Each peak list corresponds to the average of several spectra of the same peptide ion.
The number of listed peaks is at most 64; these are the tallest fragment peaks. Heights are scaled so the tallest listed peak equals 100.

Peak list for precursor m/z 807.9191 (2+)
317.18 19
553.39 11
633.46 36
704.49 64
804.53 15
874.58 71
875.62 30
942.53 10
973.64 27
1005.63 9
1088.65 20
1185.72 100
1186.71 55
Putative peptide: IMANPDVAVAFQNPK
Confidence: highly likely
Elemental formula: C72H115N19O21S | Monoisotopic mass: 1613.8236 Da | Explained intensity: 86% | Backbone bonds with an ion: 6 of 14 | Residues whose order the peaks leave open: I1-N4, A8-V9, F11-K15
Peak identities: 633.46 (y5); 704.49 (y6); 874.58 (y8); 875.62 (y8 13C); 973.64 (y9); 1088.65 (y10); 1185.72 (y11); 1186.71 (y11 13C)

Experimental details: The sample originates from Zea mays. Fragmentation technique: HCD. Expect fragment mass errors of up to 0.5 m/z.